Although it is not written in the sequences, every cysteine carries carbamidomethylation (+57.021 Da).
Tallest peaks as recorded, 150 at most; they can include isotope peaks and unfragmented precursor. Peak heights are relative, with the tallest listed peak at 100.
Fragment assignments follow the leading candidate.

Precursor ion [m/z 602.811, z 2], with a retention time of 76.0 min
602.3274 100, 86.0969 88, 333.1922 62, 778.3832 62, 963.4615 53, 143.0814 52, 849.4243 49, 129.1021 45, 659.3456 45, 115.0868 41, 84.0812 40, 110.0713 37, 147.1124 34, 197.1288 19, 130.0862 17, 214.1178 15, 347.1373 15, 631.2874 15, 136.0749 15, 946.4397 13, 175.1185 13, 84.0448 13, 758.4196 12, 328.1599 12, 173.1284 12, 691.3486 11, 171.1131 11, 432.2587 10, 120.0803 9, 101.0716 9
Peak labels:
147.11  y1+
333.19  y2+
432.26  y3+
691.35  y5+
778.38  y6+
849.42  y7+
963.46  y8+
143.08  b2+
129.10  y1-H2O+
130.09  y1-NH3+
946.44  y8-NH3+
115.09  a2+
171.11  internal AV
214.12  internal VN
347.14  internal SCV
84.08  imm. K-NH3
Peptide matches:
#1 AAVNASCVVWK 0.99
Calculated mass: 1203.6070 Da
Explained intensity: 57%
Order taken from the database: C7-V8

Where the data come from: Protease: trypsin. Which instrument? Q Exactive Plus.